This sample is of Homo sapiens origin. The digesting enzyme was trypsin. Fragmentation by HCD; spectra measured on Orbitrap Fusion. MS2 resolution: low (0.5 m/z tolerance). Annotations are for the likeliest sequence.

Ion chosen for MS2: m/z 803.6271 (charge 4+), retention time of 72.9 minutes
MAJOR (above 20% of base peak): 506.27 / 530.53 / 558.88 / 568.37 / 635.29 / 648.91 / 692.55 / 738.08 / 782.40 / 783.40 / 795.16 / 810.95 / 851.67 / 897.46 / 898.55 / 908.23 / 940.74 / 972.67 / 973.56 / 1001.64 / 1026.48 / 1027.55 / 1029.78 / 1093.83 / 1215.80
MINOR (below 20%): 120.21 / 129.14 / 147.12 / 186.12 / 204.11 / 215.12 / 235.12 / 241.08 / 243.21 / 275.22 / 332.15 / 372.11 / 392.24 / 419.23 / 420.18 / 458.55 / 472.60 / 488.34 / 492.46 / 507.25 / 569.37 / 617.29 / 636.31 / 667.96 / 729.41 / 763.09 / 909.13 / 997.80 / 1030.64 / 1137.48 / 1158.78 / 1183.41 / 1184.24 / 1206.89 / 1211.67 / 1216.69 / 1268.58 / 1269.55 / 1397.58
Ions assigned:
y1 +K: 147.12
y2 +G: 204.11
y3 +A: 275.22
y4 +G: 332.15
y5 +S: 419.23
y6 +S: 506.27
y7 +E: 635.29
y8 +F: 782.40
y9 +D: 897.46
y10 +E: 1026.48
y12 +GQ: 1211.67
y13 +G: 1268.58
y14 +E: 1397.58
b11²⁺: 738.08
b12²⁺ +N: 795.16
b13²⁺ +L: 851.67
b14²⁺ +L: 908.23
b15²⁺ +E: 972.67
b15³⁺: 648.91
b16³⁺ +G: 667.96
b17²⁺ +G: 1029.78
b18²⁺ +Q: 1093.83
b20²⁺ +ED: 1215.80
b20³⁺: 810.95
y1-H2O: 129.14
y2-H2O: 186.12
y6-H2O: 488.34
y7-H2O: 617.29
y11-NH3: 1137.48
imm(F): 120.21
y5 iso1: 420.18
y6 iso1: 507.25
y7 iso1: 636.31
y8 iso1: 783.40
y9 iso1: 898.55
y10 iso1: 1027.55
y13 iso1: 1269.55
Sequence: M[Oxidation]RLEK[Formyl]EIETYHNLLEGGQEDFESSGAGK (45%); or M[Oxidation]RLEKEIET[Formyl]YHNLLEGGQEDFESSGAGK (40%)
Same sequence; the site is what is uncertain.
Protein match: Keratin, type I cytoskeletal 9 (KRT9, P35527)
Position in protein: 445-472
Taxon: Homo sapiens
Observed mass: 3210.479 Da